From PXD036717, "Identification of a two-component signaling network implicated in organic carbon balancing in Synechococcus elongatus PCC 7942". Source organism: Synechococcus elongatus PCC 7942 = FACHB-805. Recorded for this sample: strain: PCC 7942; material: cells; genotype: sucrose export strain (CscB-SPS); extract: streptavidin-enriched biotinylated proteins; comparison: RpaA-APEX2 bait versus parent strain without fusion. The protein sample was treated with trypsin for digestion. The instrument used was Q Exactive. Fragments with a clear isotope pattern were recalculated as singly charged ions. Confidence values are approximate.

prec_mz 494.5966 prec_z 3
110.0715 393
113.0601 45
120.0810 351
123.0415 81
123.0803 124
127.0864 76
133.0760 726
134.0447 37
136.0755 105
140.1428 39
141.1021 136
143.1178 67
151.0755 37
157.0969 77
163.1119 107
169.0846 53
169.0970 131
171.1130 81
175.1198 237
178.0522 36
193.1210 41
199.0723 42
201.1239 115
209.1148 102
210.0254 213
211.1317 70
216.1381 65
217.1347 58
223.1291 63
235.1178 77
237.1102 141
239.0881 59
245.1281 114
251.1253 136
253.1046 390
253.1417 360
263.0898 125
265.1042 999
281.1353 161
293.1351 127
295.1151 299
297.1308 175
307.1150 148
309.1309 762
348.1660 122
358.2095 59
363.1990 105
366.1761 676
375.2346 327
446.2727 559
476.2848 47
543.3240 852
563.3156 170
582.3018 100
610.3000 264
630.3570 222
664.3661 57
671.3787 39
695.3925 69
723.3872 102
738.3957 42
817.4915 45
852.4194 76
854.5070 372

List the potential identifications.
- DLHPFIESPAVTR, high

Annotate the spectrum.
y1 = 175.1198 | y3 = 375.2346 | y4 = 446.2727 | y5 = 543.3240 | y6 = 630.3570 | b3 = 366.1761 | b5 = 610.3000 | b6 = 723.3872 | b7 = 852.4194 | y3-17 = 358.2095 | b3-18 = 348.1660 | a2 = 201.1239 | a5 = 582.3018 | a6 = 695.3925 | Imm-H = 110.0715 | Imm-F = 120.0810

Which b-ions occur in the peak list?
b3, b5, b6 and b7.

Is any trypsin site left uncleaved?
There are none.

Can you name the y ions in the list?
y1, y3, y4, y5 and y6.